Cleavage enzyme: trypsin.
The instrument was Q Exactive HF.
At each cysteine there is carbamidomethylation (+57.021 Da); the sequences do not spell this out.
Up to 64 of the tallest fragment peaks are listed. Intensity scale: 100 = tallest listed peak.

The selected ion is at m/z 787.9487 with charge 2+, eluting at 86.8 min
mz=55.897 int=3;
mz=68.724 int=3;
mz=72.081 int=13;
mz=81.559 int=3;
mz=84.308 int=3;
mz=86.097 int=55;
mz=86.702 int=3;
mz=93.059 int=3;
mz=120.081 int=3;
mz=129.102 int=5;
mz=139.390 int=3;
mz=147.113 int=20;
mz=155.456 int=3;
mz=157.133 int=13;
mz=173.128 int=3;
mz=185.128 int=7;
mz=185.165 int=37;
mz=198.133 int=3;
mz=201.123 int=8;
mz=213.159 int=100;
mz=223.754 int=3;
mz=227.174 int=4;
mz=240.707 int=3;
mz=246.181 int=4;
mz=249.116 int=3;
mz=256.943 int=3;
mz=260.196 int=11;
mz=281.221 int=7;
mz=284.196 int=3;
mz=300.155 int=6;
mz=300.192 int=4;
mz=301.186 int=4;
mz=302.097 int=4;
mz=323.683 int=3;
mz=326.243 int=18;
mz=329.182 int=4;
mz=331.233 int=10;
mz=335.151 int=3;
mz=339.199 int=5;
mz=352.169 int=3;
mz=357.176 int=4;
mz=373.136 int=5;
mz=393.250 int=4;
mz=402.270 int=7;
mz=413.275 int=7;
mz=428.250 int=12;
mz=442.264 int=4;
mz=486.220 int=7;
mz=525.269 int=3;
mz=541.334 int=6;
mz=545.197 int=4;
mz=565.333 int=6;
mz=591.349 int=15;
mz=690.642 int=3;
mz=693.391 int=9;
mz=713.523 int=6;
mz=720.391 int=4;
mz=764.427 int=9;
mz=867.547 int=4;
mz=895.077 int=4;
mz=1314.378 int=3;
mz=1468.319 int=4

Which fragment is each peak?
y1 at 147.113, y2 at 260.196, y3 at 331.233, y4 at 402.270, y5 at 565.333, y6 at 693.391, y7 at 764.427, b2 at 213.159, b3 at 326.243, b4 at 413.275, b6 at 541.334, y1-H2O at 129.102, a2 at 185.165, internal AL-CO at 157.133, internal IS-CO at 173.128, internal AL at 185.128, internal IS at 201.123, internal LI at 227.174, internal ISGA at 329.182, immonium V at 72.081, immonium L/I at 86.097

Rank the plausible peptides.
VLISGAGNVAQYAALK (confidence 99%)

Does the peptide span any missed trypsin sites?
The peptide contains none.

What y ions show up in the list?
y1, y2, y3, y4, y5, y6 and y7.

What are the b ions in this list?
b2, b3, b4 and b6.

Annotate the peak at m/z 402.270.
The annotation at m/z 402.270 is y4, which stands for the last 4 residues (AALK), charge 1+.